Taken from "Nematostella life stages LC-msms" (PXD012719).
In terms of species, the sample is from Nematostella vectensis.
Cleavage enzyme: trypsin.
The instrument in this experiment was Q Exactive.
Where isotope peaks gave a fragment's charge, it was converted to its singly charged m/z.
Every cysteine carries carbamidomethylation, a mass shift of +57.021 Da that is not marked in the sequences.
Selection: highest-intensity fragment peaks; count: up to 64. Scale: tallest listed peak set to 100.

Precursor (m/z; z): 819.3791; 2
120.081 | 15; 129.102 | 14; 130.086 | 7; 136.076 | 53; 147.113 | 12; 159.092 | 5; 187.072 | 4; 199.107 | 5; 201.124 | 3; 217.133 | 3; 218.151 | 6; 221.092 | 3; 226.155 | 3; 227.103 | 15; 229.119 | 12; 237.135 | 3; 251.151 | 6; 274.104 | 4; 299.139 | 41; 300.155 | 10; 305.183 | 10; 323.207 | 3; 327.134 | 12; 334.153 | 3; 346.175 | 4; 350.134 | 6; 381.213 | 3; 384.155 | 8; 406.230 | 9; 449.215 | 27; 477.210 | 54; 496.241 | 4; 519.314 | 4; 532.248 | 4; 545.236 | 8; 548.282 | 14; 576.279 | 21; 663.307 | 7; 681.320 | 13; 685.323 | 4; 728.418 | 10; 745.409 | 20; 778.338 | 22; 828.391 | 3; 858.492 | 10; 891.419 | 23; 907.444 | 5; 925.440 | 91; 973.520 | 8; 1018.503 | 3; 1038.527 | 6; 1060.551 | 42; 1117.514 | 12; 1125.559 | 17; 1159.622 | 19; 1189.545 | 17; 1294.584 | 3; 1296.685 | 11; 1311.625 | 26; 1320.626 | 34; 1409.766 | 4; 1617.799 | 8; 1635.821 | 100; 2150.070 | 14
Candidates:
1. YYGESLPFGQDSFK	99%
Formula: C77H104N16O24
Monoisotopic mass: 1636.7409 Da
Error: +1.7 ppm
Cleavages seen: 10 of 13
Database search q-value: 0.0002
Precursor neutral mass: 1636.744 Da
Interpreted peaks: 925.440 = y8; 136.076 = imm Y; 299.139 = a2; 1311.625 = y12; 1125.559 = y10; 120.081 = imm F; 129.102 = y1-H2O; 681.320 = y6; 327.134 = b2; 147.113 = y1; 384.155 = b3; 545.236 = int. PFGQD; 663.307 = y6-H2O; 130.086 = y1-NH3; 350.134 = int. YGE; 1038.527 = y9; 274.104 = int. GES; 496.241 = y4; 381.213 = y3; 828.391 = y7